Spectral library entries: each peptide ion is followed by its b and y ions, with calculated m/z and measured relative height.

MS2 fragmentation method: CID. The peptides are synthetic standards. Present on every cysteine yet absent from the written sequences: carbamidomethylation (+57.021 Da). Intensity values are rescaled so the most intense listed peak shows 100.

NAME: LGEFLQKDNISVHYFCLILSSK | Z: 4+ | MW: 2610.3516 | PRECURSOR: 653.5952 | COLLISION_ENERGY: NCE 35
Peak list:
300.16,"3" b3
321.18,"2" y3
434.26,"9" y4
447.22,"3" b4
466.25,"3" b8(2+)
484.27,"1" y8(2+)
485.26,"1" y12(3+)
494.60,"2" b13(3+)
523.27,"9" b9(2+)
547.34,"8" y5
548.95,"5" b14(3+)
560.31,"4" b5
560.96,"3" y14(3+)
565.80,"11" y9(2+)
579.81,"8" b10(2+)
597.97,"4" b15(3+)
599.31,"3" y15(3+)
623.33,"4" b11(2+)
634.33,"11" y10(2+)
642.00,"18" y16(3+)
660.43,"3" y6
672.86,"2" b12(2+)
683.86,"4" y11(2+)
684.69,"5" y17(3+)
688.37,"4" b6
689.01,"2" b17(3+)
722.39,"28" y18(3+)
726.71,"2" b18(3+)
727.38,"49" y12(2+)
741.39,"4" b13(2+)
764.40,"2" b19(3+)
771.41,"59" y19(3+)
783.92,"15" y13(2+)
793.41,"2" b20(3+)
814.42,"57" y20(3+)
816.46,"2" b7
820.46,"4" y7
822.92,"6" b14(2+)
833.43,"100" y21(3+)
840.94,"9" y14(2+)
896.46,"8" b15(2+)
898.46,"6" y15(2+)
931.49,"9" b8
962.50,"2" y16(2+)
967.53,"6" y8
976.47,"8" b16(2+)
1033.01,"11" b17(2+)
1045.53,"3" b9
1089.56,"2" b18(2+)
1130.59,"2" y9

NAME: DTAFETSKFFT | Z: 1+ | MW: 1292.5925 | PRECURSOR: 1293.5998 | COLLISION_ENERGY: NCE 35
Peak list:
542.30,"7" y4
564.23,"5" b5
629.33,"9" y5
665.28,"11" b6
730.38,"8" y6
752.31,"10" b7
859.42,"4" y7
880.40,"12" b8
1006.49,"5" y8
1027.47,"100" b9
1077.53,"4" y9
1174.54,"92" b10
1178.57,"17" y10

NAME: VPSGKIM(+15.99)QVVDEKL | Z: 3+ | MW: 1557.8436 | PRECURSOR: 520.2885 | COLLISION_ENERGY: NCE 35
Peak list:
197.13,"8" b2
291.68,"5" b6(2+)
389.24,"26" y3
429.23,"3" b8(2+)
469.28,"3" b5
478.77,"34" b9(2+)
489.25,"3" y8(2+)
504.27,"5" y4
585.81,"58" b11(2+)
603.33,"11" y5
638.35,"8" y11(2+)
650.33,"13" b12(2+)
681.87,"100" y12(2+)
714.38,"16" b13(2+)
730.39,"55" y13(2+)

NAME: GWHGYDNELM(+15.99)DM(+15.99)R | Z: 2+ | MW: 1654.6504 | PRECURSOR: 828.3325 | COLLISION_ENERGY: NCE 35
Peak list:
322.15,"22" y2
358.64,"1" b6(2+)
381.17,"14" b3
437.18,"3" y3
438.19,"5" b4
584.22,"5" y4
601.25,"10" b5
697.30,"14" y5
706.78,"100" y11(2+)
716.28,"23" b6
799.82,"4" y12(2+)
940.39,"24" y7
959.36,"8" b8
1055.41,"18" y8
1072.45,"8" b9
1218.48,"10" y9
1219.48,"9" b10
1275.50,"44" y10
1334.51,"31" b11
1412.56,"1" y11
1481.55,"2" b12

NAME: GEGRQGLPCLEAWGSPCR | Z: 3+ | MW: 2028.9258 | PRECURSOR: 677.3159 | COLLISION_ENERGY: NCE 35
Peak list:
216.60,"1" y3(2+)
288.63,"2" y5(2+)
335.15,"3" y2
349.68,"3" b7(2+)
381.67,"2" y6(2+)
398.21,"3" b8(2+)
400.19,"2" b4
417.19,"2" y7(2+)
432.20,"41" y3
478.22,"5" b9(2+)
481.71,"6" y8(2+)
519.23,"35" y4
528.25,"4" b5
534.77,"17" b10(2+)
538.25,"9" y9(2+)
576.26,"100" y5
585.27,"12" b6
599.29,"44" b11(2+)
618.27,"4" y10(2+)
634.81,"99" b12(2+)
666.79,"61" y11(2+)
698.36,"59" b7
723.34,"3" y12(2+)
727.85,"55" b13(2+)
751.85,"2" y13(2+)
756.36,"40" b14(2+)
762.34,"64" y6
795.41,"4" b8
799.87,"41" b15(2+)
815.88,"5" y14(2+)
833.37,"34" y7
848.40,"5" b16(2+)
893.93,"2" y15(2+)
922.44,"3" y16(2+)
928.41,"10" b17(2+)
955.44,"6" b9
962.41,"15" y8
986.96,"10" y17(2+)
1068.53,"5" b10
1075.50,"6" y9
1197.57,"5" b11
1268.61,"4" b12
1332.58,"1" y11

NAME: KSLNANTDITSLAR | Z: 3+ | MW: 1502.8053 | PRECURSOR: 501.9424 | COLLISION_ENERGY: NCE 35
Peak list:
175.12,"2" y1
223.64,"2" y4(2+)
246.16,"13" y2
274.16,"19" y5(2+)
314.67,"1" b6(2+)
329.22,"1" b3
330.71,"10" y6(2+)
359.24,"24" y3
365.20,"8" b7(2+)
388.22,"2" y7(2+)
422.71,"29" b8(2+)
438.74,"3" y8(2+)
443.26,"3" b4
446.27,"55" y4
479.25,"41" b9(2+)
495.76,"19" y9(2+)
514.30,"4" b5
529.78,"28" b10(2+)
531.28,"1" y10(2+)
547.32,"100" y5
573.29,"7" b11(2+)
628.34,"4" b6
629.84,"12" b12(2+)
660.40,"21" y6
665.35,"5" b13(2+)
688.36,"2" y13(2+)
729.39,"3" b7
775.43,"4" y7
844.42,"23" b8
957.50,"9" b9

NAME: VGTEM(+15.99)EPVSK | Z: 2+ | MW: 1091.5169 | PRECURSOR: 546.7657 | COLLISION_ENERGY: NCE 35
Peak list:
234.14,"25" y2
258.14,"7" b3
333.21,"3" y3
353.68,"3" y6(2+)
387.19,"12" b4
418.20,"8" y7(2+)
430.27,"64" y4
468.72,"100" y8(2+)
497.23,"25" y9(2+)
534.22,"8" b5
559.31,"29" y5
663.27,"26" b6
706.34,"82" y6
760.32,"3" b7
835.39,"38" y7
859.39,"38" b8
936.43,"21" y8
946.42,"13" b9
993.46,"27" y9

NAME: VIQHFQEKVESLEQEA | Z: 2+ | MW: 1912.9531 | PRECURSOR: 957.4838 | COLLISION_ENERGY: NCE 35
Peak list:
341.22,"1" b3
347.16,"4" y3
476.20,"3" y4
478.28,"5" b4
505.77,"2" b8(2+)
589.28,"4" y5
619.83,"2" b10(2+)
625.35,"13" b5
663.35,"2" b11(2+)
676.31,"8" y6
718.85,"2" y12(2+)
719.89,"6" b12(2+)
753.40,"16" b6
784.41,"13" b13(2+)
787.38,"17" y13(2+)
805.36,"9" y7
848.44,"33" b14(2+)
851.41,"7" y14(2+)
882.45,"26" b7
904.43,"35" y8
907.95,"4" y15(2+)
912.96,"100" b15(2+)
1010.54,"14" b8
1032.52,"11" y9
1109.61,"17" b9
1161.56,"9" y10
1238.65,"43" b10
1289.62,"9" y11
1325.68,"10" b11
1436.69,"11" y12
1438.77,"38" b12
1567.81,"25" b13
1573.75,"6" y13

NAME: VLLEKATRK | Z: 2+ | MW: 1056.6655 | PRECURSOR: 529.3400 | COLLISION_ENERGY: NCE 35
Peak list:
213.16,"29" b2
302.20,"9" y5(2+)
303.21,"3" y2
326.24,"12" b3
366.72,"6" y6(2+)
404.26,"15" y3
423.26,"100" y7(2+)
455.29,"12" b4
456.29,"46" b8(2+)
475.30,"62" y4
479.81,"36" y8(2+)
583.38,"3" b5
603.39,"54" y5
654.42,"6" b6
732.44,"43" y6
755.47,"2" b7
845.52,"38" y7
911.57,"9" b8